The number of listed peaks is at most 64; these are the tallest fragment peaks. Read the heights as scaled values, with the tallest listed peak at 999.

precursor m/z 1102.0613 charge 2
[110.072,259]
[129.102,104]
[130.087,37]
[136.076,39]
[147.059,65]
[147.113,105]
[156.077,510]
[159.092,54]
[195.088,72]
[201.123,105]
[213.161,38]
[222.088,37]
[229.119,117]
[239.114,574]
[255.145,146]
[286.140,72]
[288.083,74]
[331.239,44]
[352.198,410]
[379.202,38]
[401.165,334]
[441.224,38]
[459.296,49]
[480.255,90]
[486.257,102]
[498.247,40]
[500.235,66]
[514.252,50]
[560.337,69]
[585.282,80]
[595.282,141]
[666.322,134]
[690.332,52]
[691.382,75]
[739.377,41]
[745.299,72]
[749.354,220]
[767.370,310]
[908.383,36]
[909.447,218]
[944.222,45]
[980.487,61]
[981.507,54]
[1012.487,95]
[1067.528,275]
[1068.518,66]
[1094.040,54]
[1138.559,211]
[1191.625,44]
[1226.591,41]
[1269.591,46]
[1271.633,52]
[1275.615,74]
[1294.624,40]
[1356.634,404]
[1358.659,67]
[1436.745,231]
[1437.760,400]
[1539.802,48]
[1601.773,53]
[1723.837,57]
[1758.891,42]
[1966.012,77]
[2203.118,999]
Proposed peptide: THLQDATPLTLGQEISGWVH
How sure: high, 99%
Modifications: none
Formula: C98H151N27O31
Mass error: +0.5 ppm
Explained intensity: 56%
Source protein: Fumarate hydratase class II (fumC, P07343)
Protein's organism: Bacillus subtilis
Measured neutral mass: 2202.108 Da
Stretches of unproven order: T1-H2, P8-L11, G12-I15
Peaks accounted for: 156.077: y1, 255.145: y2, 441.224: y3, 498.247: y4, 585.282: y5, 1012.487: y9, 1436.745: y13, 239.114: b2, 352.198: b3, 480.255: b4, 595.282: b5, 666.322: b6, 767.370: b7, 1191.625: b11, 749.354: b7-H2O, 739.377: a7, 2203.118: p, 110.072: immonium H, 159.092: immonium W, 1437.760: y13 13C

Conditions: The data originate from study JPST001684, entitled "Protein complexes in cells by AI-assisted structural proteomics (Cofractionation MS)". The sample was prepared from Bacillus subtilis subsp. subtilis str. 168. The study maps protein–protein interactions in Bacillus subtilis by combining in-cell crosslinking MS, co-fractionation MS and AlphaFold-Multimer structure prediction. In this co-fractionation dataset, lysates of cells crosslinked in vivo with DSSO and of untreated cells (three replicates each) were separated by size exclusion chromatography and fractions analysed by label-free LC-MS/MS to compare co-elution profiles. Recorded for this sample: strain: 168. Digestion of the proteins employed trypsin. Spectra from Q Exactive.